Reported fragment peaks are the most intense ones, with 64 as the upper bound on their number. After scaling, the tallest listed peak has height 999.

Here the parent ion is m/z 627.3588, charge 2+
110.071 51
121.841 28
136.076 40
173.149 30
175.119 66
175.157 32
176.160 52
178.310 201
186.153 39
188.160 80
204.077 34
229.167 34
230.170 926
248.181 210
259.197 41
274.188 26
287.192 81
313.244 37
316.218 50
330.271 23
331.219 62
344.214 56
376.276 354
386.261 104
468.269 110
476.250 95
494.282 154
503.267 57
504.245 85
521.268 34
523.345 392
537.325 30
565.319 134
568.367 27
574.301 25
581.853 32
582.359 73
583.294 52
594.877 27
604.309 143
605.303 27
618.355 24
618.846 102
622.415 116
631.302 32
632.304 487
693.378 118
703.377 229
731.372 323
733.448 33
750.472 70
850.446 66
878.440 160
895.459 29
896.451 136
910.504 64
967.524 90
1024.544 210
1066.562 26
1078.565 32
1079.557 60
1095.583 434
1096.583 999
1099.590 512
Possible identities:
1) [TMT6plex]-GGC[Carbamidomethyl]QVFK[TMT6plex] (prob. 0.99)
Modifications: a TMT 6/10/11-plex tag on the N-terminus, carbamidomethylation on C3 and a TMT 6/10/11-plex tag on K7 | Precursor mass error: +2.1 ppm | Cleavages seen: 6 of 6 | Neutral mass: 1252.703 Da
Ion assignments:
230.170 → intact tag
632.304 → b4
523.345 → y2
376.276 → y1
731.372 → b5
703.377 → a5
878.440 → b6
604.309 → a4
622.415 → y3
618.846 → p-NH3++
476.250 → a3
967.524 → y6
504.245 → b3
287.192 → b1
750.472 → y4
850.446 → a6
910.504 → y5
344.214 → b2
316.218 → a2
259.197 → a1
733.448 → y4-NH3
618.355 → p-H2O++

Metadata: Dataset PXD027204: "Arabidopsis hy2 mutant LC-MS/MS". Sample species: Arabidopsis thaliana. Conditions of this sample: strain: Col-4; material: seedlings; genotype: wild type; medium: half-strength Murashige and Skoog, 1% sucrose, agar; fraction: 5. Proteins were proteolysed with trypsin. MS instrument: Orbitrap Fusion Lumos | fragmentation: HCD.